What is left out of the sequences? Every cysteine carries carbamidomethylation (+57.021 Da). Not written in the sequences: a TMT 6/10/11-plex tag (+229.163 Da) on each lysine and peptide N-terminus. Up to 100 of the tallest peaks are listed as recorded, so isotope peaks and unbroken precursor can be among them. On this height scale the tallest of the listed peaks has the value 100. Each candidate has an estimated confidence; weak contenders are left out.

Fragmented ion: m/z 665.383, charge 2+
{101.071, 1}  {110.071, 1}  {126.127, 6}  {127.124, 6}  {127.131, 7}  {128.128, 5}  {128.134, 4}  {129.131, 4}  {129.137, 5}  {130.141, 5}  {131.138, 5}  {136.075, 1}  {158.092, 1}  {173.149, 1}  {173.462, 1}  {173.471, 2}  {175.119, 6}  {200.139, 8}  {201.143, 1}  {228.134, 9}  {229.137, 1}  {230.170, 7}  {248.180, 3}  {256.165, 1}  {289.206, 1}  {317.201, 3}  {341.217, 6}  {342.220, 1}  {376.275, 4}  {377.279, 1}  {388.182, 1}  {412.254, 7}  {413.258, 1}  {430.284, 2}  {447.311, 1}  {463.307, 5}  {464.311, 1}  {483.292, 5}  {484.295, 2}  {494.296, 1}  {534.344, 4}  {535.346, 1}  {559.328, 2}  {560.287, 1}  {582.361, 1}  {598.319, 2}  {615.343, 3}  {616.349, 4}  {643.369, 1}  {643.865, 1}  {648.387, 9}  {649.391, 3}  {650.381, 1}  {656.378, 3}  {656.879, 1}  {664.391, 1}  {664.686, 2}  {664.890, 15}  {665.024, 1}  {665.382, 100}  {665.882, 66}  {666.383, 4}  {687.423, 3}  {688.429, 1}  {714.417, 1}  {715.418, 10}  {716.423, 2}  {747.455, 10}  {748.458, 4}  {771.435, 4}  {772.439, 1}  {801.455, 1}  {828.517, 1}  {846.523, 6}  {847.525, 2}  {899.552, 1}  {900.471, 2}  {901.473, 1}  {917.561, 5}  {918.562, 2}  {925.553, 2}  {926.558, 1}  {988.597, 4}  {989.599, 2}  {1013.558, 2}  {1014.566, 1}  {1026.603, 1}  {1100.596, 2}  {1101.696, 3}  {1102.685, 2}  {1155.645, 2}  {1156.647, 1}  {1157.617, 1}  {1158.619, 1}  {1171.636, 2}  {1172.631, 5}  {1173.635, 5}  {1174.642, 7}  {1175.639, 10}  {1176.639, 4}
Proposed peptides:
1) SIEGVPLTER [99%]
Molecular formula: C55[13C]4H101N14[15N]O19; Theoretical neutral mass: 1328.7503 Da; Intensity explained: 61%; Backbone bonds with an ion: 8 of 9; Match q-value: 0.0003; Organism: Chaetomium thermophilum; Neutral mass: 1328.751 Da; Order not fixed by the main ion series: P6-L7
Fragment ions: 175.119 [y_1 +R]; 615.343 [y_5]; 714.417 [y_6 +V]; 771.435 [y_7 +G]; 900.471 [y_8 +E]; 1013.558 [y_9 +I]; 317.201 [b_1 +S]; 430.284 [b_2 +I]; 559.328 [b_3 +E]; 616.349 [b_4 +G]; 715.418 [b_5 +V]; 925.553 [b_7 +PL]; 1026.603 [b_8 +T]; 1155.645 [b_9 +E]; 158.092 [y_1-NH3]; 388.182 [y_3-NH3]; 598.319 [y_5-NH3]; 289.206 [a_1]; 687.423 [a_5]; 656.378 [prec-H2O++]; 665.382 [prec++]; 230.170 [cleaved tag]; 126.127 [tag reporter]; 127.124 [tag reporter]; 127.131 [tag reporter]; 128.128 [tag reporter]; 128.134 [tag reporter]; 129.131 [tag reporter]; 129.137 [tag reporter]; 130.141 [tag reporter]; 131.138 [tag reporter]; 656.879 [prec-H2O++ isotope]; 665.882 [prec++ isotope]; 666.383 [prec++ 2nd isotope]; 688.429 [a_5 isotope]; 716.423 [b_5 isotope]; 772.439 [y_7 isotope]; 901.473 [y_8 isotope]; 926.558 [b_7 isotope]; 1014.566 [y_9 isotope]; 1156.647 [b_9 isotope]

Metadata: Sample organism: Thermochaetoides thermophila. Sample details: strain: CGMCC 3.17990; material: mycelium; medium: CCM medium; time: 3 days growth; temperature: 30, 50 and 55 °C mixed in one TMT set; fraction: 13. Protease for the digest: trypsin. Fragmentation: HCD; instrument: Q Exactive Plus.